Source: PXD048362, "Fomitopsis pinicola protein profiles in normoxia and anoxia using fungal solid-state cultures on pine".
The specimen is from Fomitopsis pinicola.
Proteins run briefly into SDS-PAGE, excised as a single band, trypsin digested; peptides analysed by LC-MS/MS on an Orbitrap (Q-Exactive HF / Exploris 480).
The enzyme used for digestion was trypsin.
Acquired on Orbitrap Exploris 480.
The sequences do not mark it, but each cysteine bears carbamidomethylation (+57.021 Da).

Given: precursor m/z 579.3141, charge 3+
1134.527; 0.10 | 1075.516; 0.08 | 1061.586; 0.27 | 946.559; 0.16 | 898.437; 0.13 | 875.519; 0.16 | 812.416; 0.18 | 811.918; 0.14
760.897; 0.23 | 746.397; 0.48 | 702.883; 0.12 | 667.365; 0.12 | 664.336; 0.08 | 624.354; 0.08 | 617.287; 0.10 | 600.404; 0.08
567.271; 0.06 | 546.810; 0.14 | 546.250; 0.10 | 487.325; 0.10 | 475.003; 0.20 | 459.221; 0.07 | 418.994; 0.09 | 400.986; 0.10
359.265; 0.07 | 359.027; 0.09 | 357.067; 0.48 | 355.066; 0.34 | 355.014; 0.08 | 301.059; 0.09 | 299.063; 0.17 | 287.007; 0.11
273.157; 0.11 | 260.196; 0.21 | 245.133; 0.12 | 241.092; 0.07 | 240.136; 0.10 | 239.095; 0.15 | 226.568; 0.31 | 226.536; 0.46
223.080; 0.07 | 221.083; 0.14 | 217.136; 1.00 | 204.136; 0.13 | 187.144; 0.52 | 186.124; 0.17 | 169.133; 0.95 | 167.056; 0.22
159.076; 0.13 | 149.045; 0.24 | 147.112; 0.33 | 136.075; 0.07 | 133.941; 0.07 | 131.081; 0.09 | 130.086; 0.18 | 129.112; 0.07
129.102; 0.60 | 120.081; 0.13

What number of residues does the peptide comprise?
Peptide length = 17 residues.

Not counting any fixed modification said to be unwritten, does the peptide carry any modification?
No modification to report.

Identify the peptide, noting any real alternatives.
IMSASGKDASSTLQVIK
Probability correct: 99%

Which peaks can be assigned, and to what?
a_2 at 217.136 | y_1-H2O at 129.102 | y_15²⁺ at 746.397 | y_1 at 147.112 | y_10 at 1061.586 | y_2 at 260.196 | y_16²⁺+i at 812.416 | y_1-NH3 at 130.086 | y_8 at 875.519 | y_9 at 946.559 | y_16²⁺ at 811.918 | y_13²⁺ at 667.365 | y_14²⁺ at 702.883 | b_2 at 245.133 | int SGK at 273.157 | y_4 at 487.325 | y_5 at 600.404 | y_3 at 359.265

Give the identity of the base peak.
mz=217.136; ion=a_2; description=the first 2 residues (IM), charge 1+, minus CO